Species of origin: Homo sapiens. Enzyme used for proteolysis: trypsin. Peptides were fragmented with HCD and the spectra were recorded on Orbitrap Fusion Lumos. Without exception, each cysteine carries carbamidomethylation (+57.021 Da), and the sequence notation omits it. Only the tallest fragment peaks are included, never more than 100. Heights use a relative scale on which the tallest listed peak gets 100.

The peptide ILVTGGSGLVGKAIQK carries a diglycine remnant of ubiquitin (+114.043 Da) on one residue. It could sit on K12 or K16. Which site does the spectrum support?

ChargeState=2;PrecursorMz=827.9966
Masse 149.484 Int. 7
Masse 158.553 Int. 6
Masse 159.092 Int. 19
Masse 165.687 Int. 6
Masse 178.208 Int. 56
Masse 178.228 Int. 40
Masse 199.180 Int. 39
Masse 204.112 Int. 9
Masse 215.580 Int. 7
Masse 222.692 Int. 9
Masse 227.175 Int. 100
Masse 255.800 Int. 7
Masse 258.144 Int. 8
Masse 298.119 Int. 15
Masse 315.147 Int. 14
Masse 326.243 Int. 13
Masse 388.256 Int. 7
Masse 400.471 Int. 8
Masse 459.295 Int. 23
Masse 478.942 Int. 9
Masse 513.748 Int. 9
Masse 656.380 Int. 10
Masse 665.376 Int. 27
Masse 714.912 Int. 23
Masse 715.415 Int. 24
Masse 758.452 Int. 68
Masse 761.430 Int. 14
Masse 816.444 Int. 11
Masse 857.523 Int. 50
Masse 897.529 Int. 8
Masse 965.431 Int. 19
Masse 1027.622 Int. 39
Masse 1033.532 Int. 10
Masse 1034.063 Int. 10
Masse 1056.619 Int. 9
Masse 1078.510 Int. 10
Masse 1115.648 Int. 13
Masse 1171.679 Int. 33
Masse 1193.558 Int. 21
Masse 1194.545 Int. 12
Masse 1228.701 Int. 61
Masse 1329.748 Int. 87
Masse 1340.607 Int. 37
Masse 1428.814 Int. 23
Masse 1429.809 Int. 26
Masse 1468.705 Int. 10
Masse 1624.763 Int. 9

Localization to K12 is in line with y3 at 388.256 and y4 at 459.295; localization to K16 is not. The site is K12, that is, ILVTGGSGLVGK(+114.04)AIQK.

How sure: 0.99
Ions assigned:
b2: 227.18
y13: 1329.75
y6: 758.45
y12: 1228.70
y7: 857.52
y9: 1027.62
a2: 199.18
y11: 1171.68
y13++: 665.38
y14 M+1: 1429.81
y14++ M+1: 715.42
y14++: 714.91
y4: 459.30
y14: 1428.81
b3: 326.24
y13-H2O++: 656.38
y2-NH3: 258.14
y3: 388.26